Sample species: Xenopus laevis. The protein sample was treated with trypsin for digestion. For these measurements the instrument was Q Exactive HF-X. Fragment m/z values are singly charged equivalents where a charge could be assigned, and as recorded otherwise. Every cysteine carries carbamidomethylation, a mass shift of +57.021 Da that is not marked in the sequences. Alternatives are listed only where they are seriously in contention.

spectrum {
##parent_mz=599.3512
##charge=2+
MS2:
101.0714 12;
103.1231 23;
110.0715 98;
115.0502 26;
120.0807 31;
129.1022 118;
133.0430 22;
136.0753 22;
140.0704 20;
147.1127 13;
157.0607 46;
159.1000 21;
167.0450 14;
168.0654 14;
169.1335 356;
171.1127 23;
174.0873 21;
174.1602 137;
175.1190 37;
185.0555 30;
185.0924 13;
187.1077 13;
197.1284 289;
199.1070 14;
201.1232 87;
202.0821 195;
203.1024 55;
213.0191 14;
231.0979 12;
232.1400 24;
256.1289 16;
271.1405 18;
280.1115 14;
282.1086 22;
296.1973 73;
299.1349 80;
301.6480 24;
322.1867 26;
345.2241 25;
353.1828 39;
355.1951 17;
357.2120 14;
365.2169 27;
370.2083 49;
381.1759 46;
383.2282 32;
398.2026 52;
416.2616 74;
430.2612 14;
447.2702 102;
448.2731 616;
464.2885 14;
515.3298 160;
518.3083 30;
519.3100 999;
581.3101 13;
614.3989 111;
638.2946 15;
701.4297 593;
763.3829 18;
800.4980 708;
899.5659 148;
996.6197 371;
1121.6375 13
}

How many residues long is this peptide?
It contains 12 residues.

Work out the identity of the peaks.
175.1190	y1 +R
232.1400	y2 +G
345.2241	y3 +L
416.2616	y4 +A
515.3298	y5 +V
614.3989	y6 +V
701.4297	y7 +S
800.4980	y8 +V
899.5659	y9 +V
996.6197	y10 +P
202.0821	b2 +SN
299.1349	b3 +P
398.2026	b4 +V
185.0555	b2-NH3
282.1086	b3-NH3
381.1759	b4-NH3
174.0873	a2
271.1405	a3
370.2083	a4
169.1335	internal PV-CO
171.1127	internal VA
187.1077	internal VS
197.1284	internal PV
296.1973	internal PVV
357.2120	internal SVVA
383.2282	internal PVVS

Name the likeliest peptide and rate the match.
SNPVVSVVALGR
Assignment confidence: near certain, 99%

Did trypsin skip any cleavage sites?
No.